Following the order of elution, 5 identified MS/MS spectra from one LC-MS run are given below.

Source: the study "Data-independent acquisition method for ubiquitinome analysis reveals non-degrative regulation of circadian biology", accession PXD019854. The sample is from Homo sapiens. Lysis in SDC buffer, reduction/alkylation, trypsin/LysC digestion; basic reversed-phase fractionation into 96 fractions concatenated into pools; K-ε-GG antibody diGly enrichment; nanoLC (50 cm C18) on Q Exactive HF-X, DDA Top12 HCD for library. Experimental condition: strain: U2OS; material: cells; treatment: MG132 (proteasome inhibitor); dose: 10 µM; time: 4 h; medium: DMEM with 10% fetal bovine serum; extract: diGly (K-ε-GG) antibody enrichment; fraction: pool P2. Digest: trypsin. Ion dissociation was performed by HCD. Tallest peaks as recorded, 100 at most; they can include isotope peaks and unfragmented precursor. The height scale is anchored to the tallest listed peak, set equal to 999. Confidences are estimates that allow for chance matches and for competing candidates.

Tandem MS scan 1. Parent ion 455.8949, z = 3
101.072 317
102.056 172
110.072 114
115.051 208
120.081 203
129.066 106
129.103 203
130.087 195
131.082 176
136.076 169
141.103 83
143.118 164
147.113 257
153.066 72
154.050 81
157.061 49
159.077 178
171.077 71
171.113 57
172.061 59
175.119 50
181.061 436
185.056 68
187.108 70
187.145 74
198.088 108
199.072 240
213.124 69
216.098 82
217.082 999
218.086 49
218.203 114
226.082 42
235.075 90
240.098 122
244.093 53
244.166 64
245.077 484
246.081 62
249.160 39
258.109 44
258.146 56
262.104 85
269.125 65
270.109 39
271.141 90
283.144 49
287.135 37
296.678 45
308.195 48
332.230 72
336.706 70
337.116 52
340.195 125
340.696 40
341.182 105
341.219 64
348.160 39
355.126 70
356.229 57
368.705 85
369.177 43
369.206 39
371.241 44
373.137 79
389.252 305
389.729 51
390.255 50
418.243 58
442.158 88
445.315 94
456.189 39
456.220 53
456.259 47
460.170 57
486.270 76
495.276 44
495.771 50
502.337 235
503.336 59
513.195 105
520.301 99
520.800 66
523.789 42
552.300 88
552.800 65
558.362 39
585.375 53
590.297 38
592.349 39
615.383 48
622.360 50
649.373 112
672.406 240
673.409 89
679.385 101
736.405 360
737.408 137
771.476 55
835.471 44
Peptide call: DEQSAVSM(+15.99)LK(+114.04)K
Estimated confidence: 0.99
Precursor mass error: +1.7 ppm
Organism: Homo sapiens
Measured neutral mass: 1364.663 Da
Fragment annotation: 147.113 is y1; 389.252 is y2; 502.337 is y3; 649.373 is y4; 736.405 is y5; 368.705 is y5(2+); 835.471 is y6; 418.243 is y6(2+); 245.077 is b2; 373.137 is b3; 460.170 is b4; 129.103 is y1-H2O; 130.087 is y1-NH3; 371.241 is y2-H2O; 585.375 is y4-CH4SO; 672.406 is y5-CH4SO; 336.706 is y5-CH4SO(2+); 771.476 is y6-CH4SO; 552.300 is y9-H2O(2+); 355.126 is b3-H2O; 442.158 is b4-H2O; 513.195 is b5-H2O; 217.082 is a2; 258.146 is int SAV; 269.125 is int QSA-H2O; 287.135 is int QSA; 348.160 is int SM(+15.99)L; 590.297 is int SM(+15.99)LK(+114.04); 101.072 is Q immonium; 102.056 is E immonium; 218.086 is a2 13C; 246.081 is b2 13C; 369.206 is y5(2+) 13C; 390.255 is y2 13C; 503.336 is y3 13C; 552.800 is y9-H2O(2+) 13C; 673.409 is y5-CH4SO 13C; 737.408 is y5 13C

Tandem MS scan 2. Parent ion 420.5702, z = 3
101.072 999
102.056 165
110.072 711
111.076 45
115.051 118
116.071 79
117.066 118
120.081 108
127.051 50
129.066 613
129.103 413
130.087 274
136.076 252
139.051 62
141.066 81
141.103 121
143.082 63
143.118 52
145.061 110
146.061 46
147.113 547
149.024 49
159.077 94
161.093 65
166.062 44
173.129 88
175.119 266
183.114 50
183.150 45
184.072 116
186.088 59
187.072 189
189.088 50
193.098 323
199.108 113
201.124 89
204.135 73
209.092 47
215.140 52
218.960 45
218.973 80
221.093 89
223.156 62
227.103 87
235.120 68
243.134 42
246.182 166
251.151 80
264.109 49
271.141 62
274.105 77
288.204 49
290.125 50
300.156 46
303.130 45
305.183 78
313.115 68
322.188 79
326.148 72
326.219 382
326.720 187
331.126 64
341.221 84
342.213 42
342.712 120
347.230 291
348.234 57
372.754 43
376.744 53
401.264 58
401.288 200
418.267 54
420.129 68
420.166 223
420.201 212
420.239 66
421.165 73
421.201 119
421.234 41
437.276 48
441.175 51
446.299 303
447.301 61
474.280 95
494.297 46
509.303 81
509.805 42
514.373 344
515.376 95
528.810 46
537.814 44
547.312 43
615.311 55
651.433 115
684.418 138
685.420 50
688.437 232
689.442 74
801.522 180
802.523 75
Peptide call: GAGSGELK(+114.04)VTVK
Estimated confidence: 0.99
Precursor mass error: +0.5 ppm
Measured neutral mass: 1258.689 Da
Fragment annotation: 147.113 is y1; 246.182 is y2; 347.230 is y3; 446.299 is y4; 688.437 is y5; 801.522 is y6; 401.264 is y6(2+); 494.297 is y8(2+); 537.814 is y9(2+); 129.066 is b2; 186.088 is b3; 129.103 is y1-H2O; 130.087 is y1-NH3; 215.140 is y4-NH3(2+); 528.810 is y9-H2O(2+); 441.175 is b6-H2O; 101.072 is a2; 274.105 is int SGE; 300.156 is int GEL; 331.126 is int GSGE; 102.056 is E immonium; 348.234 is y3 13C; 447.301 is y4 13C; 689.442 is y5 13C; 802.523 is y6 13C

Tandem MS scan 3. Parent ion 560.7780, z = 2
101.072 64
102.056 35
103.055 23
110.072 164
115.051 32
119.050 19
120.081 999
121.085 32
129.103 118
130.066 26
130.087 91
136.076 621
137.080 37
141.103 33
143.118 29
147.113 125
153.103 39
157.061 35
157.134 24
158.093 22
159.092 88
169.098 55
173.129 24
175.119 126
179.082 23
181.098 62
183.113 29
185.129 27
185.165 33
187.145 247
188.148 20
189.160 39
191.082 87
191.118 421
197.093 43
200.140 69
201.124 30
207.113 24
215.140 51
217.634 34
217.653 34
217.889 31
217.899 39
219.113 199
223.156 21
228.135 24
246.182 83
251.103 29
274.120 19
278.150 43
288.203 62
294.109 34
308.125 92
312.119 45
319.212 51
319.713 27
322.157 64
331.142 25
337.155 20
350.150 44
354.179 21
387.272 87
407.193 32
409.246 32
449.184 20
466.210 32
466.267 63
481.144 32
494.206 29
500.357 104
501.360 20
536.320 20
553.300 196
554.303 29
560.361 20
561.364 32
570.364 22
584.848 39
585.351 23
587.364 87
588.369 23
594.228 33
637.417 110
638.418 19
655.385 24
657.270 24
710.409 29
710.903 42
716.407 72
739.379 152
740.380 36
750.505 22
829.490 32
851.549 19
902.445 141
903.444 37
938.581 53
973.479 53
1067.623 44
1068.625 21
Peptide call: FAYWSGYVK
Estimated confidence: 0.99
Precursor mass error: +2.2 ppm
Organism: Homo sapiens
Measured neutral mass: 1119.541 Da
Fragment annotation: 147.113 is y1; 246.182 is y2; 409.246 is y3; 466.267 is y4; 553.300 is y5; 739.379 is y6; 902.445 is y7; 973.479 is y8; 219.113 is b2; 129.103 is y1-H2O; 130.087 is y1-NH3; 191.118 is a2; 354.179 is a3; 274.120 is int WS; 308.125 is int SGY; 322.157 is int YW-CO; 331.142 is int WSG; 350.150 is int YW; 407.193 is int SGYV; 494.206 is int YWSG; 120.081 is F immonium; 136.076 is Y immonium; 159.092 is W immonium; 121.085 is F immonium 13C; 137.080 is Y immonium 13C; 554.303 is y5 13C; 740.380 is y6 13C; 903.444 is y7 13C

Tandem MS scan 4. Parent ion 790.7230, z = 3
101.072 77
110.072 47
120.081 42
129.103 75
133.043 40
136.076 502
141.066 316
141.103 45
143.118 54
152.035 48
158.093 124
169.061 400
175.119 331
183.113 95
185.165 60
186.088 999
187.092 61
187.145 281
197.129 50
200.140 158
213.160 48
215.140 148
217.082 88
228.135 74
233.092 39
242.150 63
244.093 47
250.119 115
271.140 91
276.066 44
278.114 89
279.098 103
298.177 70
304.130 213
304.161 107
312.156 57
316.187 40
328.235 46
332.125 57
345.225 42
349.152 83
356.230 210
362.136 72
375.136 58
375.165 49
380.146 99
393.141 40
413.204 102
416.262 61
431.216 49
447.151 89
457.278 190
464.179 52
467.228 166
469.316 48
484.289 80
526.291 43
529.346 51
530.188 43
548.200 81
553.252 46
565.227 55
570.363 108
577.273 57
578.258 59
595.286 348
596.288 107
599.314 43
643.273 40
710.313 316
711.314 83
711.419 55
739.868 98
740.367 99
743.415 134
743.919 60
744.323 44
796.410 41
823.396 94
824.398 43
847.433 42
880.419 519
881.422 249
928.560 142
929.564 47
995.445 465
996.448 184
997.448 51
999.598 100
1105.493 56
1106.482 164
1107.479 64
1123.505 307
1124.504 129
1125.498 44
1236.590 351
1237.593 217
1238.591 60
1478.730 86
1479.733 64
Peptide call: ANYDTLTLK(+114.04)LQDGLDQYER
Estimated confidence: 0.99
Precursor mass error: -1.2 ppm
Organism: Homo sapiens
Measured neutral mass: 2369.147 Da
Fragment annotation: 175.119 is y1; 304.161 is y2; 467.228 is y3; 595.286 is y4; 710.313 is y5; 823.396 is y6; 880.419 is y7; 995.445 is y8; 1123.505 is y9; 1236.590 is y10; 1478.730 is y11; 739.868 is y11(2+); 796.410 is y12(2+); 186.088 is b2; 349.152 is b3; 464.179 is b4; 565.227 is b5; 577.273 is y4-H2O; 578.258 is y4-NH3; 1105.493 is y9-H2O; 1106.482 is y9-NH3; 553.252 is y9-H2O(2+); 169.061 is b2-NH3; 332.125 is b3-NH3; 447.151 is b4-NH3; 548.200 is b5-NH3; 158.093 is a2; 187.145 is int TL-CO; 197.129 is int TL-H2O; 215.140 is int TL; 217.082 is int DT; 242.150 is int LQ; 244.093 is int QD; 250.119 is int NY-CO; 278.114 is int NY; 279.098 is int YD; 298.177 is int TLT-H2O; 316.187 is int TLT; 328.235 is int LK(+114.04)-CO; 356.230 is int LK(+114.04); 362.136 is int YDT-H2O; 380.146 is int YDT; 393.141 is int NYD; 431.216 is int DTLT; 457.278 is int TLK(+114.04); 469.316 is int LK(+114.04)L; 484.289 is int K(+114.04)LQ; 570.363 is int LTLK(+114.04); 599.314 is int K(+114.04)LQD; 101.072 is Q immonium; 136.076 is Y immonium; 187.092 is b2 13C; 596.288 is y4 13C; 711.314 is y5 13C; 740.367 is y11(2+) 13C; 824.398 is y6 13C; 881.422 is y7 13C; 996.448 is y8 13C; 997.448 is y8 13C2; 1107.479 is y9-NH3 13C; 1124.504 is y9 13C; 1125.498 is y9 13C2; 1237.593 is y10 13C; 1238.591 is y10 13C2; 1479.733 is y11 13C

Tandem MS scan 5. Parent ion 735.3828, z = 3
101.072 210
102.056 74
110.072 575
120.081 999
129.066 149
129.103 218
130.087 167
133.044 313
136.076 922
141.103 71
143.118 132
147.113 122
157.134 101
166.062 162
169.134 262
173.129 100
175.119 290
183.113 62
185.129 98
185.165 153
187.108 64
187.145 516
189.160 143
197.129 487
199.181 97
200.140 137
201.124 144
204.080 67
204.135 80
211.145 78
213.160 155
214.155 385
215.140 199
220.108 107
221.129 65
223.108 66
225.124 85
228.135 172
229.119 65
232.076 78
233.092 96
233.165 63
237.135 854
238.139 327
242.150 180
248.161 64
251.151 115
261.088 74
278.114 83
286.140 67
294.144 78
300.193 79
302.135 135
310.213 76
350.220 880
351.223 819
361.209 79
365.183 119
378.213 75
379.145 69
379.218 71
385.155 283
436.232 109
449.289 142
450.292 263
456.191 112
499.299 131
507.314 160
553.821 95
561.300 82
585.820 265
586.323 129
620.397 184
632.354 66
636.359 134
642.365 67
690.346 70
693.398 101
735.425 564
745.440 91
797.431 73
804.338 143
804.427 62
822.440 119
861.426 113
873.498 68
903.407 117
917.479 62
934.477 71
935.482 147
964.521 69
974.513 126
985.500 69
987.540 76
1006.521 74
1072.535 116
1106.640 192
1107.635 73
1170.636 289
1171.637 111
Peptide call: QIC(+57.02)AFSDVLPVLSM(+15.99)K(+114.04)HTK
Estimated confidence: 0.90
Precursor mass error: +6.2 ppm
Organism: Homo sapiens
Measured neutral mass: 2203.127 Da
Fragment annotation: 147.113 is y1; 248.161 is y2; 861.426 is y6; 974.513 is y7; 1170.636 is y9; 585.820 is y9(2+); 642.365 is y10(2+); 242.150 is b2; 129.103 is y1-H2O; 130.087 is y1-NH3; 797.431 is y6-CH4SO; 1106.640 is y9-CH4SO; 553.821 is y9-CH4SO(2+); 225.124 is b2-NH3; 385.155 is b3-NH3; 456.191 is b4-NH3; 804.338 is b7-H2O; 903.407 is b8-H2O; 101.072 is a1; 214.155 is a2; 300.193 is int VLS; 302.135 is int SDV; 310.213 is int VLP; 379.145 is int C(+57.02)AF; 110.072 is H immonium; 120.081 is F immonium; 133.044 is C(cam) immonium; 586.323 is y9(2+) 13C; 1107.635 is y9-CH4SO 13C; 1171.637 is y9 13C